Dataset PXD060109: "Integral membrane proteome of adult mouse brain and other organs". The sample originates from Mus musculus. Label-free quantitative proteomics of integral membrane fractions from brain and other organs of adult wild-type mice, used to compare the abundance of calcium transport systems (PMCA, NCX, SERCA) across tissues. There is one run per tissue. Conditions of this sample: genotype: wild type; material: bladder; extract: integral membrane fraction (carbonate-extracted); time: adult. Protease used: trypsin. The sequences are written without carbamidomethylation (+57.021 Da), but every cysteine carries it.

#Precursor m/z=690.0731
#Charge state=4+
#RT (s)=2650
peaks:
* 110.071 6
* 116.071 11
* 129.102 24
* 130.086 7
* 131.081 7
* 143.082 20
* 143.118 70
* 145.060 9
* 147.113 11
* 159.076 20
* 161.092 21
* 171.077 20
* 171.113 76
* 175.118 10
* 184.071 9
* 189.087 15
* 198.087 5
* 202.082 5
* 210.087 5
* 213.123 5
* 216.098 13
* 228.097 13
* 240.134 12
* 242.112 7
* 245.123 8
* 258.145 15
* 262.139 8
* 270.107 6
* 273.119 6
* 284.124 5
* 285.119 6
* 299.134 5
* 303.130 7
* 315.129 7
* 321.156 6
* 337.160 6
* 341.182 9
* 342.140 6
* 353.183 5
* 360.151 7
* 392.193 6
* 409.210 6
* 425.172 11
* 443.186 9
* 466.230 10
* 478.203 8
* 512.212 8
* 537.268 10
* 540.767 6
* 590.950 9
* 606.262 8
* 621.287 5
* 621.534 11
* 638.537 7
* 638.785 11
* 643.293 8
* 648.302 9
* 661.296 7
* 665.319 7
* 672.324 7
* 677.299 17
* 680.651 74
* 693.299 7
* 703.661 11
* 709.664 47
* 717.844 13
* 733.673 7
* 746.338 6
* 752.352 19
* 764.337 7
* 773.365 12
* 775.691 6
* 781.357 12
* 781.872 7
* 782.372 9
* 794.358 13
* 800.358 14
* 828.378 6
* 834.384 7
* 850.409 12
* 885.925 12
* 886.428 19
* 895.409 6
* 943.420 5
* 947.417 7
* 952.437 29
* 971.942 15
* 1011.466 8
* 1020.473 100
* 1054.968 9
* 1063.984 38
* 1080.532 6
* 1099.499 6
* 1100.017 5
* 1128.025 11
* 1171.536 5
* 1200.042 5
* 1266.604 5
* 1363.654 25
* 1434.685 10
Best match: VASTGSGASPGDAHQAPGEKGTEQAGFDK
P(correct): 0.99
Runners-up: none
Chemical formula: C114H177N35O45; Bond coverage: 26 of 28; Source protein: Synemin (Synm, Q70IV5); Location: 1494-1522; Order not shown by the fragments: V1-A2, G18-E19
Identified fragments:
m/z 110.071: immonium H
m/z 129.102: y1-H2O
m/z 130.086: y1-NH3
m/z 131.081: int AS-CO
m/z 143.118: a2
m/z 145.060: int GS
m/z 147.113: y1
m/z 159.076: int AS
m/z 161.092: int ST-CO
m/z 171.077: int ST-H2O
m/z 171.113: b2
m/z 184.071: int GSG-H2O
m/z 189.087: int ST
m/z 198.087: int SGA-H2O
m/z 202.082: int GSG
m/z 216.098: int SGA
m/z 240.134: b3-H2O
m/z 242.112: int SPG
m/z 258.145: b3
m/z 262.139: y2
m/z 270.107: int PGD
m/z 273.119: int GSGA
m/z 284.124: int PGE
m/z 303.130: int TGSG
m/z 337.160: int AHQ
m/z 341.182: b4-H2O
m/z 409.210: y3
m/z 466.230: y4
m/z 478.203: int PGDAH
m/z 537.268: y5
m/z 540.767: y10++
m/z 590.950: y17+++
m/z 606.262: int PGDAHQ
m/z 648.302: y19+++
m/z 665.319: y6
m/z 680.651: y20+++
m/z 709.664: y21+++
m/z 717.844: y14++
m/z 746.338: b17++
m/z 752.352: y23+++
m/z 773.365: y15-NH3++
m/z 781.357: y24+++
m/z 781.872: y15++
m/z 782.372: y15++ 13C
m/z 794.358: y7
m/z 800.358: y25+++
m/z 850.409: y16++
m/z 885.925: y17++
m/z 886.428: y17++ 13C
m/z 895.409: y8
m/z 943.420: y18++
m/z 952.437: y9
m/z 971.942: y19++
m/z 1011.466: y20-H2O++
m/z 1020.473: y20++
m/z 1054.968: y21-H2O++
m/z 1063.984: y21++
m/z 1080.532: y10
m/z 1099.499: y22++
m/z 1128.025: y23++
m/z 1171.536: y24++
m/z 1200.042: y25++
m/z 1266.604: y12
m/z 1363.654: y13
m/z 1434.685: y14